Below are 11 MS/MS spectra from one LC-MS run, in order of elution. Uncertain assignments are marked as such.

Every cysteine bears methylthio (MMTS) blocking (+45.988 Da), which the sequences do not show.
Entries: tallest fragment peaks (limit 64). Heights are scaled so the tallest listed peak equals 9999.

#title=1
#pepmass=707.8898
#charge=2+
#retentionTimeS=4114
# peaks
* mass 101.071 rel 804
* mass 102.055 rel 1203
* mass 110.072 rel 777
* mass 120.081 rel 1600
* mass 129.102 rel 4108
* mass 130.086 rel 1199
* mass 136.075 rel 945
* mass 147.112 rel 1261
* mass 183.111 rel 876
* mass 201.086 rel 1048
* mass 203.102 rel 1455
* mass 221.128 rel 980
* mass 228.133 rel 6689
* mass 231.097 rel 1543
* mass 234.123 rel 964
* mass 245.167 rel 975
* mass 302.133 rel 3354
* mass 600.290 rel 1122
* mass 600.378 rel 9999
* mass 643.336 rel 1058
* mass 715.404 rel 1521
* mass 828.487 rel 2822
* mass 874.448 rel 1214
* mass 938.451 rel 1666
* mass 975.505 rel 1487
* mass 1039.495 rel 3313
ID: TEAANVLDPSLRK selected as M+1
Assignment confidence: almost certain, 99%
Peak identities:
| m/z | ion |
|---|---|
| 600.378 | y5 |
| 129.102 | y1-H2O |
| 302.133 | b3 |
| 828.487 | y7 |
| 231.097 | b2 |
| 715.404 | y6 |
| 203.102 | a2 |
| 147.112 | y1 |
| 102.055 | immonium E |
| 130.086 | y1-NH3 |
| 201.086 | int. EA |

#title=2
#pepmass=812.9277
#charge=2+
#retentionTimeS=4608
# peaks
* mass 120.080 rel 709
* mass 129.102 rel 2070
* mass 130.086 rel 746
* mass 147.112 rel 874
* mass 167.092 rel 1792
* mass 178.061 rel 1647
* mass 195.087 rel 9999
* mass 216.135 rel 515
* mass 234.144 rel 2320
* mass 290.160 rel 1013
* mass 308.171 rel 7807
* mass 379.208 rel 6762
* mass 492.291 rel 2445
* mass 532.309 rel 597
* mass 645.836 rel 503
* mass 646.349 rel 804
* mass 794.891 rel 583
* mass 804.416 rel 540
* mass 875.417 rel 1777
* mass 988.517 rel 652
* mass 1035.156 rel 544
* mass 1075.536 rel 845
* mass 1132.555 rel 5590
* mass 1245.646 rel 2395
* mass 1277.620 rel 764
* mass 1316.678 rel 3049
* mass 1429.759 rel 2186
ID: GHLALGSLNDNGGAISK selected as M+1
Assignment confidence: almost certain, 99%
Peak identities:
| m/z | ion |
|---|---|
| 195.087 | b2 |
| 308.171 | b3 |
| 379.208 | b4 |
| 1132.555 | y12 |
| 1316.678 | y14 |
| 492.291 | b5 |
| 1245.646 | y13 |
| 234.144 | y2 |
| 1429.759 | y15 |
| 129.102 | y1-H2O |
| 167.092 | a2 |
| 875.417 | y9 |
| 290.160 | b3-H2O |
| 147.112 | y1 |
| 1075.536 | y11 |
| 646.349 | y7 |
| 1277.620 | b14 |
| 130.086 | y1-NH3 |
| 532.309 | y6 |
| 216.135 | y2-H2O |

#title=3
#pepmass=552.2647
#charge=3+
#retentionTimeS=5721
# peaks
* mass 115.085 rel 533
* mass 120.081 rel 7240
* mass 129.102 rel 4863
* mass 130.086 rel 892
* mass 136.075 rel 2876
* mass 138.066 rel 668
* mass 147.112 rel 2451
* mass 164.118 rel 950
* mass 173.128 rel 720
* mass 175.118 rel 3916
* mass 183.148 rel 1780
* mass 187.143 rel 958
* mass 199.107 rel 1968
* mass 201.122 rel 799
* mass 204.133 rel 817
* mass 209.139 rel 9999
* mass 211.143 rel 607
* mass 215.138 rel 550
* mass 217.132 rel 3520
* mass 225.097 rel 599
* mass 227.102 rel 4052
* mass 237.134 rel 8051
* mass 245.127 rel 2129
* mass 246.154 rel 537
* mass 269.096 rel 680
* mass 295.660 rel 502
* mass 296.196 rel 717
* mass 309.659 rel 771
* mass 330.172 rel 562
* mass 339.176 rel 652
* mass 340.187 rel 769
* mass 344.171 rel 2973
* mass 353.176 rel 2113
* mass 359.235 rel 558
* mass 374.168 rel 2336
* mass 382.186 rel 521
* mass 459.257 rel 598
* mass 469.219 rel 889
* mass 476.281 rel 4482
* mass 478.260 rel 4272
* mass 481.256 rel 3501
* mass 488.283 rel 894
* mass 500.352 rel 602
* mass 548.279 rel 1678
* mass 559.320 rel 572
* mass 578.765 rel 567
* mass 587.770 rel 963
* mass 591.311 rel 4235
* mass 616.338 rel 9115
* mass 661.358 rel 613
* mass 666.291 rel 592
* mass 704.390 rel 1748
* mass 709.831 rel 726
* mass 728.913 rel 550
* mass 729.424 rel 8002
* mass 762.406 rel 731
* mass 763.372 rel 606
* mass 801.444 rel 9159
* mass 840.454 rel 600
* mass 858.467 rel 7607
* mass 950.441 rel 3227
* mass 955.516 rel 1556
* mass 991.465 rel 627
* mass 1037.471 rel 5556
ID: HVPFHSCPIDTSIR
Assignment confidence: almost certain, 99%
Peak identities:
| m/z | ion |
|---|---|
| 209.139 | a2 |
| 801.444 | y7 |
| 237.134 | b2 |
| 120.081 | immonium F |
| 1037.471 | y9 |
| 476.281 | y4 |
| 591.311 | y5 |
| 175.118 | y1 |
| 217.132 | int. PF-CO |
| 481.256 | b4 |
| 950.441 | y8 |
| 344.171 | b6-H2O(2+) |
| 245.127 | int. PF |
| 353.176 | b6(2+) |
| 183.148 | int. PI-CO |
| 704.390 | y6 |
| 587.770 | y10(2+) |
| 469.219 | int. PFHS |
| 201.122 | int. SI |
| 309.659 | b5(2+) |
| 709.831 | y12(2+) |
| 173.128 | int. SI-CO |
| 211.143 | int. PI |
| 225.097 | int. HS |
| 459.257 | y4-NH3 |
| 578.765 | y10-H2O(2+) |
| 382.186 | int. PFH |

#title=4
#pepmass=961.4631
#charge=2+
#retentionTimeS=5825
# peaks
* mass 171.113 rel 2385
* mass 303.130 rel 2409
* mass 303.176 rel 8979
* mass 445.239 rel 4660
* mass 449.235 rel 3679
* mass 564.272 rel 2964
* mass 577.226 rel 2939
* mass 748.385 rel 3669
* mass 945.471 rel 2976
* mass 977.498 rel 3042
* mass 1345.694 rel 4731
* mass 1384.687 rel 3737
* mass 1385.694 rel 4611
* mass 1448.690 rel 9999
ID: AVSNTPVEM(ox)VEALDSSQK selected as M+1
Assignment confidence: highly likely, 85%
Peak identities:
| m/z | ion |
|---|---|
| 1448.690 | y13 |
| 1385.694 | y13-CH4SO+i |
| 1384.687 | y13-CH4SO |
| 449.235 | y4 |
| 748.385 | y7 |
| 303.130 | int. SNT |
| 171.113 | b2 |

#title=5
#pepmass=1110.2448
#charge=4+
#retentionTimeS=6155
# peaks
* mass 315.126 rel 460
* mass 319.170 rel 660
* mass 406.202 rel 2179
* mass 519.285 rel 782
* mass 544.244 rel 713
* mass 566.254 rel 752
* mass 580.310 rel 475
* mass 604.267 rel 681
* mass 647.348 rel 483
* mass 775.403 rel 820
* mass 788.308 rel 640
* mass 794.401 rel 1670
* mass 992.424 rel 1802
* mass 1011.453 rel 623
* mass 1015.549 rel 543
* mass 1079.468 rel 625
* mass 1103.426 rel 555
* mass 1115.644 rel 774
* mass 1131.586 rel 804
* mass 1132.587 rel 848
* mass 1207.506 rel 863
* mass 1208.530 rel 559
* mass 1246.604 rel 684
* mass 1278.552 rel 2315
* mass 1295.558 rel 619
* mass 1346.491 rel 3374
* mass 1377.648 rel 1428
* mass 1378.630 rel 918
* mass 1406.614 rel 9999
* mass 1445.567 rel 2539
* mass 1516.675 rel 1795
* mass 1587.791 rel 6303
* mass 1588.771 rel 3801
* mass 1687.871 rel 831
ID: DLEAHPAEESQAQPPAYDEDDEAGADVPLMDNK(glut)QQLSSGR
Assignment confidence: about even, 40%
Peak identities:
| m/z | ion |
|---|---|
| 1406.614 | b13 |
| 1587.791 | y13 |
| 1278.552 | b12 |
| 406.202 | y4 |
| 992.424 | b9 |
| 1516.675 | y27(2+) |
| 794.401 | y13(2+) |
| 1377.648 | y11 |
| 1378.630 | a13 |
| 1207.506 | b11 |
| 1132.587 | y9+i |
| 775.403 | y7 |
| 1131.586 | y9 |
| 519.285 | y5 |
| 566.254 | b5 |
| 544.244 | int. PPAYD |
| 1246.604 | y10 |
| 604.267 | b11(2+) |
| 319.170 | y3 |
| 1079.468 | b10 |
| 1011.453 | y27(3+) |
| 647.348 | y6 |

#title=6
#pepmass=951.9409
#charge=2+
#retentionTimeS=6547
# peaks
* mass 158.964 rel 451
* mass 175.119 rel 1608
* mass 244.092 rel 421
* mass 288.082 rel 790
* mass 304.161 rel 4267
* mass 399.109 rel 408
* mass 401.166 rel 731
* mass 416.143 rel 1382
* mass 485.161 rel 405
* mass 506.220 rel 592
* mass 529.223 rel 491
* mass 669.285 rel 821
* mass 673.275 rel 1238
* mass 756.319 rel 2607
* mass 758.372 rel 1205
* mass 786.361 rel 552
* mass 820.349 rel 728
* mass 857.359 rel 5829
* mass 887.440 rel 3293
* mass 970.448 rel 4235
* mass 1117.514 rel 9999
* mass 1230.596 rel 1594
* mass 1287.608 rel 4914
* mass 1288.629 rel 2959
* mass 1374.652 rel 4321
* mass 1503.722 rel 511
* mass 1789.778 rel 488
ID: IN(deam)GDQSGIFITSYSDER
Assignment confidence: almost certain, 99%
Peak identities:
| m/z | ion |
|---|---|
| 1117.514 | y9 |
| 857.359 | y7 |
| 1287.608 | y11 |
| 1374.652 | y12 |
| 304.161 | y2 |
| 970.448 | y8 |
| 756.319 | y6 |
| 175.119 | y1 |
| 1230.596 | y10 |
| 416.143 | int. N(deam)GDQ |
| 673.275 | b7 |
| 758.372 | a8 |
| 669.285 | y5 |
| 288.082 | int. N(deam)GD |
| 401.166 | b4 |
| 506.220 | y4 |
| 786.361 | b8 |
| 529.223 | b5 |
| 1789.778 | y16 |
| 244.092 | int. DQ |

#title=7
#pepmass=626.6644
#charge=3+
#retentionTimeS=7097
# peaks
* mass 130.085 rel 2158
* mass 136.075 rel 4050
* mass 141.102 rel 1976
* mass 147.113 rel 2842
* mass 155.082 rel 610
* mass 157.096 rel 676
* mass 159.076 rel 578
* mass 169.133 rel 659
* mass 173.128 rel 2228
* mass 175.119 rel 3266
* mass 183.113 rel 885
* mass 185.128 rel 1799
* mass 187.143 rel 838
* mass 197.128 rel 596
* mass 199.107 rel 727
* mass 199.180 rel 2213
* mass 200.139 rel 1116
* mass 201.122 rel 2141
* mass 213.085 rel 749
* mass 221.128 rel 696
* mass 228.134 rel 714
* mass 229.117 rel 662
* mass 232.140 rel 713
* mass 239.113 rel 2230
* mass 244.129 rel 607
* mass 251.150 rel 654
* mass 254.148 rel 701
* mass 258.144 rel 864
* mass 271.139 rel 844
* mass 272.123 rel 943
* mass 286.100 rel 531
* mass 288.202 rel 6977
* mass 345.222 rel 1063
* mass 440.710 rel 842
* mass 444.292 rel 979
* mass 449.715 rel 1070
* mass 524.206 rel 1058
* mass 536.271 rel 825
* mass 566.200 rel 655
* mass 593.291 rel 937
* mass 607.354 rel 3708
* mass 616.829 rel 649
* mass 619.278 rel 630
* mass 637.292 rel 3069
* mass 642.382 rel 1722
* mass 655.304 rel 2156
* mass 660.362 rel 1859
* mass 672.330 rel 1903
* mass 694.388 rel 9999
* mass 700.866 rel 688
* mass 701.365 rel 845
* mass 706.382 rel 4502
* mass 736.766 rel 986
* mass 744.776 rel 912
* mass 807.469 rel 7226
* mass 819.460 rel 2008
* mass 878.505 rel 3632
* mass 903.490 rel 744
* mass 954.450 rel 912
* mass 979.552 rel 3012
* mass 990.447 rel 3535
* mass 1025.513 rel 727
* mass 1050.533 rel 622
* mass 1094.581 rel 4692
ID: HTDSTLKDTALSYVLGR selected as M+1
Assignment confidence: almost certain, 99%
Peak identities:
| m/z | ion |
|---|---|
| 694.388 | y6 |
| 807.469 | y7 |
| 1094.581 | y10 |
| 136.075 | immonium Y |
| 607.354 | y5 |
| 878.505 | y8 |
| 175.119 | y1 |
| 637.292 | b6-H2O |
| 979.552 | y9 |
| 239.113 | b2 |
| 173.128 | int. LS-CO |
| 655.304 | b6 |
| 201.122 | int. LS |
| 185.128 | int. AL |
| 449.715 | b8(2+) |
| 345.222 | y3 |
| 524.206 | b5-H2O |
| 444.292 | y4 |
| 183.113 | int. LS-H2O |
| 440.710 | b8-H2O(2+) |
| 232.140 | y2 |
| 244.129 | int. KD |

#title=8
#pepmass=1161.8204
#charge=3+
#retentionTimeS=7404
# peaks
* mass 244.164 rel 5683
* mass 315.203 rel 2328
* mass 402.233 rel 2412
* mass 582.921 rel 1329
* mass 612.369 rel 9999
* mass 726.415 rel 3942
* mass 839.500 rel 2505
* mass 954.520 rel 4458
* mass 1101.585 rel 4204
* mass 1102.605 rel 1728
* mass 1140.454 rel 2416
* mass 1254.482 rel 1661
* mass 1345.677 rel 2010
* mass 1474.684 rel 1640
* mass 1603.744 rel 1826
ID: KYNDTEEEMNAM(ox)DYEEEDEFDLNPISAPK selected as M+1
Assignment confidence: highly likely, 85%
Peak identities:
| m/z | ion |
|---|---|
| 612.369 | y6 |
| 244.164 | y2 |
| 954.520 | y9 |
| 1101.585 | y10 |
| 726.415 | y7 |
| 839.500 | y8 |
| 1140.454 | b9 |
| 402.233 | y4 |
| 315.203 | y3 |
| 1345.677 | y12 |
| 1603.744 | y14 |
| 1254.482 | b10 |
| 1474.684 | y13 |

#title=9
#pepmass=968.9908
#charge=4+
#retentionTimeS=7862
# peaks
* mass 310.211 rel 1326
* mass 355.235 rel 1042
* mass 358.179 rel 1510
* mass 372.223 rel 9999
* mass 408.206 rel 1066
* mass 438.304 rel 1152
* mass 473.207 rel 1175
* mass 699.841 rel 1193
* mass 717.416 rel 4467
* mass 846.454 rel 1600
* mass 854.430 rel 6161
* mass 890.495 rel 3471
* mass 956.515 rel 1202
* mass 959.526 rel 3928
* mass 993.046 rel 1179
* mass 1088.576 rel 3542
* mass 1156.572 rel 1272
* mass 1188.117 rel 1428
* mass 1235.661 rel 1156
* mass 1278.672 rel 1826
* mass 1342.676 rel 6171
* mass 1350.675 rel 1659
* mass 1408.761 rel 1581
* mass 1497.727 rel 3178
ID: LQISEKEQAENQVDEFGFPVLKPVM(ox)NQSNALPQK selected as M+1
Assignment confidence: about even, 40%
Alternatives: LQISEKEQAEN(deam)QVDEFGFPVLKPVM(ox)NQSNALPQK (less likely, 15%)
Either deamidation, or the instrument picked a heavier isotope.
Peak identities (best match):
| m/z | ion |
|---|---|
| 372.223 | y3 |
| 1342.676 | y12 |
| 890.495 | y16(2+) |
| 1497.727 | b13 |
| 1278.672 | y12-CH4SO |
| 1188.117 | y21(2+) |
| 310.211 | int. PVL |
| 1156.572 | b10 |
| 956.515 | b8 |
| 699.841 | b12(2+) |
| 438.304 | int. PVLK |
| 355.235 | b3 |

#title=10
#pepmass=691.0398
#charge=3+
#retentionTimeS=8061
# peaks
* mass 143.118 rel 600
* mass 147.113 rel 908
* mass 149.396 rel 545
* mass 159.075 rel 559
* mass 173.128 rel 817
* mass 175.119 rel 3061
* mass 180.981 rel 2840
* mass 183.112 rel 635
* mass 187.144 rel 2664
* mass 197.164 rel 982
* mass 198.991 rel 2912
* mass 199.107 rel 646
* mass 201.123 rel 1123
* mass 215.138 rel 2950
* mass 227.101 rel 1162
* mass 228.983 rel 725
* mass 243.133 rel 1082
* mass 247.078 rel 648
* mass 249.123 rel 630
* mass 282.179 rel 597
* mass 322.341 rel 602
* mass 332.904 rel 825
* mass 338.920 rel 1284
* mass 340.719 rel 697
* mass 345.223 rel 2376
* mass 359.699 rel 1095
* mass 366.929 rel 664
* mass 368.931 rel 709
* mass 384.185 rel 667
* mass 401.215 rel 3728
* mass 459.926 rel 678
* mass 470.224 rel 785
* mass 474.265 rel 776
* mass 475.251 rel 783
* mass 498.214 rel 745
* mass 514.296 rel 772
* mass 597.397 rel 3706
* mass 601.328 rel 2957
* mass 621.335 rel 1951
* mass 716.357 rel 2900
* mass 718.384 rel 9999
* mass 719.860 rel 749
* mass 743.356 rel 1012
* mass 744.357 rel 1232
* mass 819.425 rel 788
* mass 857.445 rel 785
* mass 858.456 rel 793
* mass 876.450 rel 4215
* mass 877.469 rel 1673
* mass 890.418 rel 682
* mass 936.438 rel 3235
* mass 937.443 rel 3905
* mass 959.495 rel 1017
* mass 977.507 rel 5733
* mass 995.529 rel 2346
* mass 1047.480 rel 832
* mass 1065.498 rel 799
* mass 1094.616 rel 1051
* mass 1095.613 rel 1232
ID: KILELPEN(deam)GVTGTPFEGLR
Assignment confidence: highly likely, 90%
Peak identities:
| m/z | ion |
|---|---|
| 718.384 | y6 |
| 977.507 | y9 |
| 876.450 | y8 |
| 401.215 | y7-H2O(2+) |
| 597.397 | b5 |
| 175.119 | y1 |
| 215.138 | int. LE-CO |
| 345.223 | y3 |
| 995.529 | b9 |
| 621.335 | y5 |
| 1095.613 | b10+i |
| 227.101 | int. PE |
| 201.123 | int. VT |
| 359.699 | y6(2+) |
| 243.133 | int. LE |
| 1094.616 | b10 |
| 959.495 | y9-H2O |
| 173.128 | int. VT-CO |
| 858.456 | y8-H2O |
| 819.425 | y7 |
| 474.265 | y4 |
| 199.107 | int. TP |
| 183.112 | int. VT-H2O |
| 159.075 | int. TG |

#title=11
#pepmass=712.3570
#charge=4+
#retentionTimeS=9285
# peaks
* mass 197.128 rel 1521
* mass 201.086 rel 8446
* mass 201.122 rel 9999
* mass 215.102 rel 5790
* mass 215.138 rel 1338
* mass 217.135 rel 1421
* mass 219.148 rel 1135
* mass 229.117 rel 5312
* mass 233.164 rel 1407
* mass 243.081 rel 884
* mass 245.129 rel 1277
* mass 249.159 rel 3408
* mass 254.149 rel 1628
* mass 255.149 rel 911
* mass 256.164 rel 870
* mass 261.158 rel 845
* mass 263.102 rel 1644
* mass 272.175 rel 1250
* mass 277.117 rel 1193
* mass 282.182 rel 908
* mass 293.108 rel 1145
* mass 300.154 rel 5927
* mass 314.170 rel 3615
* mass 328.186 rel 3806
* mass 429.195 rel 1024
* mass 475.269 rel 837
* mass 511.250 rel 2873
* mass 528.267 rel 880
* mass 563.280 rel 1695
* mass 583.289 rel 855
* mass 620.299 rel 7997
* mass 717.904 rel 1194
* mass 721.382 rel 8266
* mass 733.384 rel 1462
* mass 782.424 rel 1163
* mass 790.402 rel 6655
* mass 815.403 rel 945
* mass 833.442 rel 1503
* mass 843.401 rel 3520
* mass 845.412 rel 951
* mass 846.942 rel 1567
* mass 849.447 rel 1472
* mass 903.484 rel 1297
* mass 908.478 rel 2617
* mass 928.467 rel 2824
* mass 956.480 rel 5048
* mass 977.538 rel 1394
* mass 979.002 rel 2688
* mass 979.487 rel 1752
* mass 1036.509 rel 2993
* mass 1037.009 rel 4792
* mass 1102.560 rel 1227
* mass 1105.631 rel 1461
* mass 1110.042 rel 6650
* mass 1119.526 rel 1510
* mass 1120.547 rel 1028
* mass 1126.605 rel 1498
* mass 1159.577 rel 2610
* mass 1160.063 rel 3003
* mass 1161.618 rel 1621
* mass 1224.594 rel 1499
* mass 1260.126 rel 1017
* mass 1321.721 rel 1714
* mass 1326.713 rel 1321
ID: VDIAEVFDTYEEITDKKQPLSNYK selected as M+1
Assignment confidence: almost certain, 99%
Peak identities:
| m/z | ion |
|---|---|
| 721.382 | y6 |
| 1110.042 | y18(2+) |
| 300.154 | int. DIA |
| 215.102 | b2 |
| 1037.009 | y17(2+)+i |
| 328.186 | b3 |
| 314.170 | int. IAE |
| 1036.509 | y17(2+) |
| 511.250 | y4 |
| 928.467 | y15(2+) |
| 979.002 | y16(2+) |
| 1159.577 | y19(2+) |
| 1321.721 | y11 |
| 846.942 | y14(2+) |
| 849.447 | y7 |
| 1105.631 | y9 |
| 977.538 | y8 |
| 717.904 | y12(2+) |
| 782.424 | y13(2+) |
| 429.195 | int. DIAE |
| 1260.126 | b22-NH3(2+) |
| 528.267 | b5 |

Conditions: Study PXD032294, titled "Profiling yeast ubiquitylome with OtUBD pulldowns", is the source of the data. The sample material stems from Saccharomyces cerevisiae. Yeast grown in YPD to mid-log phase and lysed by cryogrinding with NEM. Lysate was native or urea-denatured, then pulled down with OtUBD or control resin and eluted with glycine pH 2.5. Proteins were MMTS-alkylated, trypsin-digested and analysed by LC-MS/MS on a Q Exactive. Sample conditions: material: whole cell lysate, affinity pulldown eluate; medium: YPD; time: mid-exponential phase. Peptides were produced with trypsin as the protease. What were the spectra measured on? Q Exactive.